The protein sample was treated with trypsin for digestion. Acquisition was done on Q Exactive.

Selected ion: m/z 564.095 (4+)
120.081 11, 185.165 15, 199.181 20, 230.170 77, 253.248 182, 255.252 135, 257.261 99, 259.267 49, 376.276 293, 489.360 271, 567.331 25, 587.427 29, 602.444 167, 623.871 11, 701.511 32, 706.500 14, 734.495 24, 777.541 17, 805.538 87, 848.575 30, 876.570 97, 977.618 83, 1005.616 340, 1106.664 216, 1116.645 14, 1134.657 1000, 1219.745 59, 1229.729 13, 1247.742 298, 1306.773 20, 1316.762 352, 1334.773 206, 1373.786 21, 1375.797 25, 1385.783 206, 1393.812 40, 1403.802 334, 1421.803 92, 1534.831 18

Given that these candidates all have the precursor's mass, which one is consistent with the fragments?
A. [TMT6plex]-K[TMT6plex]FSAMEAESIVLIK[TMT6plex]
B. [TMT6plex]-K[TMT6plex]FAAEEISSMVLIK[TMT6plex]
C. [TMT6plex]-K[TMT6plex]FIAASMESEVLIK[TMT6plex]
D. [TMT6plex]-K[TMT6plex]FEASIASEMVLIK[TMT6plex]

Option B, [TMT6plex]-K[TMT6plex]FAAEEISSMVLIK[TMT6plex]. Series b and y, matched ions: 6 for A, 13 for B, 6 for C and 7 for D.

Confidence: 0.99
Peak labels:
120.081: immonium F
230.170: intact tag
376.276: y1
489.360: y2
587.427: b1
602.444: y3
701.511: y4
706.500: a2
734.495: b2
777.541: a3
805.538: b3
848.575: a4
876.570: b4
977.618: a5
1005.616: b5
1106.664: a6
1116.645: b6-18
1134.657: b6
1219.745: a7
1229.729: b7-18
1247.742: b7
1306.773: a8
1316.762: b8-18
1334.773: b8
1393.812: a9
1403.802: b9-18
1421.803: b9
1534.831: b10-18